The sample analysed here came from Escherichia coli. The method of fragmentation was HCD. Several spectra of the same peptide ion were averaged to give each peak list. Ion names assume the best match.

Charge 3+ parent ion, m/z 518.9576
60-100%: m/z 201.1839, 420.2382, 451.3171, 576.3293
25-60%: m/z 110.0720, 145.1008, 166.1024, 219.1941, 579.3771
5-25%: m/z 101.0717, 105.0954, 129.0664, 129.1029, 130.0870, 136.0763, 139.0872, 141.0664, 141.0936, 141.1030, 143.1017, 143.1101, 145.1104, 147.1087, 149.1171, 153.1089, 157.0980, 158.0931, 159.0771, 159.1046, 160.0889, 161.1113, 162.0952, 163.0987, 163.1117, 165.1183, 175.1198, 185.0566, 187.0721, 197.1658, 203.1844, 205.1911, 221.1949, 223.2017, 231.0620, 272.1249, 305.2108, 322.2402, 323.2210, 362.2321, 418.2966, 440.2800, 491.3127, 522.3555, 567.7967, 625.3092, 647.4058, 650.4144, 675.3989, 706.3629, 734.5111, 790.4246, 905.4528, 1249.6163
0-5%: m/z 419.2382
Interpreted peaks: internal-GVD (272.1249), cleaved tag (305.2108), b1 (420.2382), y1 (451.3171), a2 (491.3127), y2 (522.3555), b3 (576.3293), y3 (579.3771), a4 (647.4058), y4 (650.4144), b4 (675.3989), b5 (790.4246), b6 (905.4528)
Candidate peptides:
- (itraq8)-DVGVDN(deam)AGAK(itraq8) (99%)
Modified residues: an iTRAQ 8-plex tag on the N-terminus, deamidation on N6 and an iTRAQ 8-plex tag on K10; Intensity explained: 32%; Protein match: Maltose/maltodextrin-binding periplasmic protein (malE, P0AEX9); Species: Escherichia coli; Order not fixed by the main ion series: V2-G3